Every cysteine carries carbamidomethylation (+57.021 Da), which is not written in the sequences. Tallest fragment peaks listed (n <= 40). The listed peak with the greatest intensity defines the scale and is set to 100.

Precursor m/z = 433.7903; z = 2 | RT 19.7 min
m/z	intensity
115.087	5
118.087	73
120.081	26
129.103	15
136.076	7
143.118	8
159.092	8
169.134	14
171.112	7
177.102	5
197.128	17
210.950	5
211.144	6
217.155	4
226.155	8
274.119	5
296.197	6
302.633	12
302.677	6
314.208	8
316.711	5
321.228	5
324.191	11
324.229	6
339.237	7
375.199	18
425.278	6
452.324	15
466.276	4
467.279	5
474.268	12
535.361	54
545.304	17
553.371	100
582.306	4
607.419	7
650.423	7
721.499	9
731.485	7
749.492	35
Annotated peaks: 118.087 is y1 +V, 217.155 is y2 +V, 314.208 is y3 +P, 226.155 is b2 +KP, 339.237 is b3 +L, 452.324 is b4 +L, 553.371 is b5 +T, 650.423 is b6 +P, 749.492 is b7 +V, 296.197 is y3-H2O, 321.228 is b3-H2O, 535.361 is b5-H2O, 316.711 is b6-H2O^2+, 731.485 is b7-H2O, 721.499 is a7, 425.278 is parent-NH3^2+, 169.134 is int(PV-CO), 197.128 is int(PV), 211.144 is int(PL), 324.229 is int(PLL)
First choice: KPLLTPVV (0.99)
PTMs: none
Elemental formula: C42H75N9O10
Intensity explained: 68%
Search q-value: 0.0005
Order not fixed by the main ion series: K1-P2

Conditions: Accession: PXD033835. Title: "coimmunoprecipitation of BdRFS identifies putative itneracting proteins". Origin (species): Brachypodium distachyon. Experimental condition: material: leaf; health: healthy; extract: co-immunoprecipitation eluate, in-gel trypsin digest. Digestion enzyme: trypsin. Mass spectrometer: Q Exactive HF. Fragmentation method: HCD.